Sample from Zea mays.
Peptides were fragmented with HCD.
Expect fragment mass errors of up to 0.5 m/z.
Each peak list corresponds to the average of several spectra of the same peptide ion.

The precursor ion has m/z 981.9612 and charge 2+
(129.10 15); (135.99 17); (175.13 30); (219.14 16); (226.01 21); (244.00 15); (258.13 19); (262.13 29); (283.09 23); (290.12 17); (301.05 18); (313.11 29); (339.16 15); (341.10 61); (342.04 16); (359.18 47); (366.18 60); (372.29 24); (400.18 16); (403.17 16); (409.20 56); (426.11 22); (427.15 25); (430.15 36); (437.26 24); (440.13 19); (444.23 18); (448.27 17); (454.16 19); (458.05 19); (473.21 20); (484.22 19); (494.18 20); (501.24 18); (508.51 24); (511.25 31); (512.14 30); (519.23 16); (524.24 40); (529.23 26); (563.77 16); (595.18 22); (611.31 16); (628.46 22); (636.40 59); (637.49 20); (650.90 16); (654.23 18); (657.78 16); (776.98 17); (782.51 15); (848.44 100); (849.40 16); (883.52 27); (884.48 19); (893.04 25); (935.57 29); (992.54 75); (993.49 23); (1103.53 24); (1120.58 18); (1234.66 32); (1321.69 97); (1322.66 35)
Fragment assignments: y1 +R (175.13); y2 +S (262.13); y3 +F (409.20); y5 +QV (636.40); y7 +PD (848.44); y8 +S (935.57); y9 +G (992.54); y10 +Q (1120.58); y11 +N (1234.66); y12 +S (1321.69); b2 +EN (244.00); b3 +D (359.18); b5 +LG (529.23); y10-NH3 (1103.53); b3-H2O (341.10); b4-H2O (454.16); b5-H2O (511.25); a4 (444.23); a5 (501.24); y5 M+1 (637.49); y7 M+1 (849.40); y9 M+1 (993.49); y12 M+1 (1322.66)
Proposed peptide: ENDLGISNQGSPDQVFSR
ID confidence: secure, 99%
Explained intensity: 50% | Bonds covered: 13 of 17